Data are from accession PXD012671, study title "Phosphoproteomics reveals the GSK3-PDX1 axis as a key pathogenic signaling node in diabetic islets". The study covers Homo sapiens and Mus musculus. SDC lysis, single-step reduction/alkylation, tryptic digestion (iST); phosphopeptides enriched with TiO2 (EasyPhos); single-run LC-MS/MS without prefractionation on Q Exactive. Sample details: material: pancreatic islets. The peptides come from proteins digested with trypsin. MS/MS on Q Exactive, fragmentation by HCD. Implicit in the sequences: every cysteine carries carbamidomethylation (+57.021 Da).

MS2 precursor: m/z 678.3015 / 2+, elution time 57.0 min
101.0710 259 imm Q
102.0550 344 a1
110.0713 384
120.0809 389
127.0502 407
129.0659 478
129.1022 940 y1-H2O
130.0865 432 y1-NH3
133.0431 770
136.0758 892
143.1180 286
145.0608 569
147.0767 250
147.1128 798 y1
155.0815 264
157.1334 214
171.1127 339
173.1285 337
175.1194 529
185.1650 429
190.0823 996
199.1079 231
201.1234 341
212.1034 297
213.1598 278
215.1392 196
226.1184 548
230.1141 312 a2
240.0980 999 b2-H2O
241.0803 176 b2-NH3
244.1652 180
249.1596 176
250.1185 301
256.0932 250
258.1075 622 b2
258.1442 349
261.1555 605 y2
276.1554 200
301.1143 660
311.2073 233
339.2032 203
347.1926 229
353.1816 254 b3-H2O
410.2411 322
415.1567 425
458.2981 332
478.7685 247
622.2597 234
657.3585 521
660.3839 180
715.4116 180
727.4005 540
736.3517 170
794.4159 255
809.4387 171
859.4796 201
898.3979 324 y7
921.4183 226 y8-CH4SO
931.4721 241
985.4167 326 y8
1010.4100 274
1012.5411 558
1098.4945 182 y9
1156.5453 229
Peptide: EQLSDMM(ox)MINK
Certainty: about even
Could also be: EQLSDM(ox)MMINK (less likely); EQLSDMMM(ox)INK (less likely)